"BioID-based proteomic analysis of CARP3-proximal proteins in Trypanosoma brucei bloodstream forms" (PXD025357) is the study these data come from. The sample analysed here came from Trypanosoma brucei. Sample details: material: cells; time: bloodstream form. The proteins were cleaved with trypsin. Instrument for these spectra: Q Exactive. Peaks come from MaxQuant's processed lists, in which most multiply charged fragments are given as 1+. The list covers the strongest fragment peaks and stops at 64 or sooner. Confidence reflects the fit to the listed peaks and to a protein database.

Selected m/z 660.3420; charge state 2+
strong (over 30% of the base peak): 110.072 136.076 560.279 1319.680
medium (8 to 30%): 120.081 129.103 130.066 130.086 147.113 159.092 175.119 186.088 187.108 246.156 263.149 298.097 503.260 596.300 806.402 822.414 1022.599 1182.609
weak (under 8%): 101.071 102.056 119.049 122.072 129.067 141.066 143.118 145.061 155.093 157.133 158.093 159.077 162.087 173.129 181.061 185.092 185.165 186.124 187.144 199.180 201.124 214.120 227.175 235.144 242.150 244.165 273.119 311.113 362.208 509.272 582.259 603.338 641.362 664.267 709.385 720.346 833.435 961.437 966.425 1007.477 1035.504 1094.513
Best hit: HC[Carbamidomethyl]TLVLSFGGTK (prob. 0.99)
PTMs: carbamidomethylation on C2
Chemical formula: C58H94N16O17S
Theoretical neutral mass: 1318.6704 Da
Bonds covered: 7 of 11
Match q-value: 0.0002
Source protein: Uncharacterized protein (Tb11.02.0600, Q386K1)
Organism: Trypanosoma brucei
Ions assigned:
- 110.072: immonium H
- 120.081: immonium F
- 129.103: y(1)-H2O
- 130.086: y(1)-NH3
- 147.113: y(1)
- 298.097: b(2)
- 362.208: y(4)
- 509.272: y(5)
- 596.300: y(6)
- 709.385: y(7)
- 1022.599: y(10)
- 1182.609: y(11)
- 1319.680: precursor